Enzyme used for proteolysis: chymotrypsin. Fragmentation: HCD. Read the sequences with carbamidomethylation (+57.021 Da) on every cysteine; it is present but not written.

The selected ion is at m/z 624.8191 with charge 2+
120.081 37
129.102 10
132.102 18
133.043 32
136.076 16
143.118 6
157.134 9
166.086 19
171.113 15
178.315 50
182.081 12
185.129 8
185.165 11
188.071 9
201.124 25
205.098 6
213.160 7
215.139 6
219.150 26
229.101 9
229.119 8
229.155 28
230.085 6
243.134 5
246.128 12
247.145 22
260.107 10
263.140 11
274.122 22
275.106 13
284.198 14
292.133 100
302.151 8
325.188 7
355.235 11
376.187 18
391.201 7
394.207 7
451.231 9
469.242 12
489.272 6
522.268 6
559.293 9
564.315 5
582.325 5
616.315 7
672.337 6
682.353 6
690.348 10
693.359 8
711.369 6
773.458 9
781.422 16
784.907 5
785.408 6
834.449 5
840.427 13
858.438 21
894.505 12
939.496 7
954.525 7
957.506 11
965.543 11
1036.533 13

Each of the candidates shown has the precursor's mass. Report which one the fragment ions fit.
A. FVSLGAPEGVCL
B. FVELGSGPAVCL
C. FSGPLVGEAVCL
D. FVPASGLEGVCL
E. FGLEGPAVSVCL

B (FVELGSGPAVCL). b and y ions matched in the spectrum: 6 for A, 11 for B, 5 for C, 8 for D and 7 for E.

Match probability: 99%
Matched peaks: 132.102 [y1], 292.133 [y2], 391.201 [y3], 559.293 [y5], 616.315 [y6], 247.145 [b2], 376.187 [b3], 489.272 [b4], 690.348 [b7], 858.438 [b9], 957.506 [b10], 274.122 [y2-H2O], 672.337 [b7-H2O], 840.427 [b9-H2O], 939.496 [b10-H2O], 219.150 [a2], 325.188 [internal GPAV], 120.081 [Imm-F], 133.043 [Imm-C(cam)]